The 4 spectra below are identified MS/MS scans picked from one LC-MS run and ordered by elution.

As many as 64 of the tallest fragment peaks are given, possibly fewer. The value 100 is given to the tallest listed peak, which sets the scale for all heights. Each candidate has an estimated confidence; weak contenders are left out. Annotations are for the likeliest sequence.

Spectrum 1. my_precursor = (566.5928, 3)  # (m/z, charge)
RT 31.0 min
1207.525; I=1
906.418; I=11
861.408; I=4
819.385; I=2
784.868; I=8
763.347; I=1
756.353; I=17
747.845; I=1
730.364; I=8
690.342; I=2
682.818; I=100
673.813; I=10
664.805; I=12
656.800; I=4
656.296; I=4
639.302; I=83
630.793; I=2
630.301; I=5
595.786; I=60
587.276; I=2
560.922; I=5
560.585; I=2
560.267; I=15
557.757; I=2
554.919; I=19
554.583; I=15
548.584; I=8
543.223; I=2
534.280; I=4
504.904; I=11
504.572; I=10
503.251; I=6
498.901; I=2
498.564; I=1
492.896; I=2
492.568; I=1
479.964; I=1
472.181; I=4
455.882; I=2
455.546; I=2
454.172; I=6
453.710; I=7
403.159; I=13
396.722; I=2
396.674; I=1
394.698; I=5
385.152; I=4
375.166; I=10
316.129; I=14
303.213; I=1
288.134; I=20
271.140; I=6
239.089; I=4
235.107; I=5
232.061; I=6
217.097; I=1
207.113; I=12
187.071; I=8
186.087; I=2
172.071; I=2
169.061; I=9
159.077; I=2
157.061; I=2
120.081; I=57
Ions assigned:
303.213 → y_2 +RK
690.342 → y_5 +EEE
819.385 → y_6 +E
906.418 → y_7 +S
453.710 → y_7++
503.251 → y_8++ +V
560.267 → y_9++ +N
595.786 → y_10++ +A
639.302 → y_11++ +S
682.818 → y_12++ +S
455.546 → y_12+++
756.353 → y_13++ +F
504.572 → y_13+++
784.868 → y_14++ +G
187.071 → b_2 +Q(+0.98)G
587.276 → y_10-NH3++
630.301 → y_11-H2O++
630.793 → y_11-NH3++
673.813 → y_12-H2O++
747.845 → y_13-NH3++
169.061 → b_2-H2O
316.129 → b_3-H2O
403.159 → b_4-H2O
159.077 → a_2
560.585 → precursor-H2O+++
560.922 → precursor-NH3+++
186.087 → internal AN
207.113 → internal FS-CO
217.097 → internal FS-H2O
235.107 → internal FS
120.081 → immonium F
455.882 → y_12+++ isotope
504.904 → y_13+++ isotope
Call: Q(+0.98)GFSSANVSEEEERK
Estimated probability: 0.99
Modified residues: deamidation on Q1; Intensity explained: 75%; Species: Homo sapiens; Measured neutral mass: 1696.757 Da

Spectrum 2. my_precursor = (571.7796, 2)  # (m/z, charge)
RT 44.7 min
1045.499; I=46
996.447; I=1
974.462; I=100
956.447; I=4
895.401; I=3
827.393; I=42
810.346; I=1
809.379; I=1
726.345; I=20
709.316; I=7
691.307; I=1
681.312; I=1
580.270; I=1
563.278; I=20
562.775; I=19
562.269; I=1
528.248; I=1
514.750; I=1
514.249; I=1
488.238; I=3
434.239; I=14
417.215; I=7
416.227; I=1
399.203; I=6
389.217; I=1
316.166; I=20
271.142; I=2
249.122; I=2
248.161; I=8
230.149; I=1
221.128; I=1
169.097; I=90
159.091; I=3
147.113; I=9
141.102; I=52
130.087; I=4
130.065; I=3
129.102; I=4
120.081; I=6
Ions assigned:
147.113 → y_1 +K
248.161 → y_2 +T
434.239 → y_3 +W
563.278 → y_4 +E
726.345 → y_5 +Y
827.393 → y_6 +T
974.462 → y_7 +F
1045.499 → y_8 +A
169.097 → b_2 +PA
316.166 → b_3 +F
417.215 → b_4 +T
709.316 → b_6 +YE
895.401 → b_7 +W
996.447 → b_8 +T
129.102 → y_1-H2O
130.087 → y_1-NH3
230.149 → y_2-H2O
416.227 → y_3-H2O
809.379 → y_6-H2O
956.447 → y_7-H2O
514.249 → y_8-H2O++
399.203 → b_4-H2O
562.269 → b_5-H2O
691.307 → b_6-H2O
141.102 → a_2
389.217 → a_4
562.775 → precursor-H2O++
221.128 → internal FT-CO
249.122 → internal FT
120.081 → immonium F
159.091 → immonium W
514.750 → y_8-H2O++ isotope
Call: PAFTYEWTK
Estimated probability: 0.99
Modified residues: none; Intensity explained: 98%; Species: Homo sapiens; Measured neutral mass: 1141.545 Da

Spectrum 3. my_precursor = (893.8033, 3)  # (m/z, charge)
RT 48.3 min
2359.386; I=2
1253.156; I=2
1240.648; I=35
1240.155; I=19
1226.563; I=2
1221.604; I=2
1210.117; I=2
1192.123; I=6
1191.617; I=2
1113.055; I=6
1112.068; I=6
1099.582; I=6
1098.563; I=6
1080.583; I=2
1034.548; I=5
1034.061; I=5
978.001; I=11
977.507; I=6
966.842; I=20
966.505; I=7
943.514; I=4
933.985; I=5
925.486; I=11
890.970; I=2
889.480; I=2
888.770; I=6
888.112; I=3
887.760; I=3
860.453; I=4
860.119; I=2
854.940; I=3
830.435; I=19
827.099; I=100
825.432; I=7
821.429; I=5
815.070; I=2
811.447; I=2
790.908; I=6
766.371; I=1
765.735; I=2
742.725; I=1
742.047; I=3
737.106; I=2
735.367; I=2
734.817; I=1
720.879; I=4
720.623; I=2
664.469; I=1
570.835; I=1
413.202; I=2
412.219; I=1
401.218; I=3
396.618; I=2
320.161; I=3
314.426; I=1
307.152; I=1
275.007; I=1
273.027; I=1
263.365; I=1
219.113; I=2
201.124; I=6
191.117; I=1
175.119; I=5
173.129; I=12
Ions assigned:
175.119 → y_1 +R
830.435 → y_8
943.514 → y_9 +L
1080.583 → y_10 +H
790.908 → y_15++
854.940 → y_16++ +K
933.985 → y_18++ +SA
977.507 → y_19++ +S
1034.061 → y_20++ +L
1098.563 → y_21++ +E
1191.617 → y_23++ +SV
1240.155 → y_24++ +P
827.099 → y_24+++
860.119 → y_25+++ +V
201.124 → b_2 +TV
1099.582 → b_11
925.486 → b_18++
1253.156 → b_25++
173.129 → a_2
888.112 → precursor-NH3+++
413.202 → internal PSVE
860.453 → y_25+++ isotope
978.001 → y_19++ isotope
1240.648 → y_24++ isotope
Call: TVPSVELSSAKPSQTSHLPTSLAADR
Estimated probability: 0.90
Modified residues: none; Intensity explained: 69%; Species: Homo sapiens; Measured neutral mass: 2678.388 Da

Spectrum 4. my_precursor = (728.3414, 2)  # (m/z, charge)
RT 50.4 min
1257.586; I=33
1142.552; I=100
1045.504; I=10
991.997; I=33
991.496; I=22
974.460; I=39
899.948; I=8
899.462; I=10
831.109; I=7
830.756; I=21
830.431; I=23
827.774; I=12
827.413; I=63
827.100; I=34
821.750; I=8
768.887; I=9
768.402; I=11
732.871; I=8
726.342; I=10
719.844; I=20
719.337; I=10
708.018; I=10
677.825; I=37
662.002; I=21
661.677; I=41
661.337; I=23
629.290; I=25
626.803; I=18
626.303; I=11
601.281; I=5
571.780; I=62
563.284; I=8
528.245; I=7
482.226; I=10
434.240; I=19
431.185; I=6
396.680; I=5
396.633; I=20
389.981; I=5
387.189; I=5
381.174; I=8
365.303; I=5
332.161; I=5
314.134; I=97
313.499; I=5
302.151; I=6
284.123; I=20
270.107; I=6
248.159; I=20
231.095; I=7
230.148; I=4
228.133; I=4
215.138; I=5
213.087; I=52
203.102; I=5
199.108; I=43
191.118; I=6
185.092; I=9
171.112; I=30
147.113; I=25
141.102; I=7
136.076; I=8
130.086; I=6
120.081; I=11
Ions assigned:
147.113 → y_1 +K
248.159 → y_2 +T
434.240 → y_3 +W
563.284 → y_4 +E
726.342 → y_5 +Y
974.460 → y_7 +FT
1045.504 → y_8 +A
1142.552 → y_9 +P
571.780 → y_9++
1257.586 → y_10 +D
677.825 → y_11++ +P
199.108 → b_2 +TP
314.134 → b_3 +D
482.226 → b_5 +PA
629.290 → b_6 +F
130.086 → y_1-NH3
230.148 → y_2-H2O
171.112 → a_2
719.337 → precursor-H2O++
185.092 → internal PD-CO
213.087 → internal PD
284.123 → internal DPA
381.174 → internal PDPA
528.245 → internal PDPAF
120.081 → immonium F
136.076 → immonium Y
Call: TPDPAFTYEWTK
Estimated probability: 0.99
Modified residues: none; Intensity explained: 57%; Species: Homo sapiens; Measured neutral mass: 1454.668 Da

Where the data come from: Sampled organism(s): Homo sapiens. Fragmentation by HCD.